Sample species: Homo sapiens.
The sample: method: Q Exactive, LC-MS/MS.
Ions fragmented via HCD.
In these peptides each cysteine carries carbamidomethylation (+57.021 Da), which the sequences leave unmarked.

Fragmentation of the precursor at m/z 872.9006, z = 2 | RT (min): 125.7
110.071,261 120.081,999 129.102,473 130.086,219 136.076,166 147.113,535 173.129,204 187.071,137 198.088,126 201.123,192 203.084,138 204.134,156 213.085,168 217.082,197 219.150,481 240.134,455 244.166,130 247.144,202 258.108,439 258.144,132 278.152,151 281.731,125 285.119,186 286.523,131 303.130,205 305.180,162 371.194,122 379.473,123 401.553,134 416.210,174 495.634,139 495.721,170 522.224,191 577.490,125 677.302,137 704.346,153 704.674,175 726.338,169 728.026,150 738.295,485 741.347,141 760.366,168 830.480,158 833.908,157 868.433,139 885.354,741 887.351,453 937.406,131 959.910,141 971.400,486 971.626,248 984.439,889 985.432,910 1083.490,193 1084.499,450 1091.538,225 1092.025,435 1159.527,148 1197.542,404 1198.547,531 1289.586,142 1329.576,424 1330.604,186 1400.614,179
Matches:
* LSGSAMNVVFSEDEMK isolated at M+1 (good, 90%)
Modifications: none
Chemical formula: C73H118N18O27S2
Calculated mass: 1742.7855 Da
Share of listed intensity explained: 45%
From protein: Carbamoyl-phosphate synthase [ammonia], mitochondrial (CPS1, P31327)
Observed mass: 1743.787 Da (M+1 peak)
Peak assignments:
110.071,261(none) 120.081,999(Imm-F) 129.102,473(y1-H2O) 130.086,219(y1-NH3) 136.076,166(none) 147.113,535(y1) 173.129,204(a2) 187.071,137(none) 198.088,126(none) 201.123,192(b2) 203.084,138(none) 204.134,156(none) 213.085,168(none) 217.082,197(none) 219.150,481(none) 240.134,455(b3-H2O) 244.166,130(none) 247.144,202(none) 258.108,439(none) 258.144,132(b3) 278.152,151(y2) 281.731,125(none) 285.119,186(none) 286.523,131(none) 303.130,205(internal SGSA) 305.180,162(none) 371.194,122(none) 379.473,123(none) 401.553,134(none) 416.210,174(b5) 495.634,139(none) 495.721,170(none) 522.224,191(y4) 577.490,125(none) 677.302,137(none) 704.346,153(none) 704.674,175(none) 726.338,169(none) 728.026,150(none) 738.295,485(y6) 741.347,141(none) 760.366,168(b8) 830.480,158(none) 833.908,157(none) 868.433,139(none) 885.354,741(y7) 887.351,453(none) 937.406,131(none) 959.910,141(none) 971.400,486(none) 971.626,248(none) 984.439,889(y8) 985.432,910(none) 1083.490,193(y9) 1084.499,450(y9 isotope) 1091.538,225(none) 1092.025,435(none) 1159.527,148(none) 1197.542,404(y10) 1198.547,531(y10 isotope) 1289.586,142(none) 1329.576,424(none) 1330.604,186(none) 1400.614,179(none)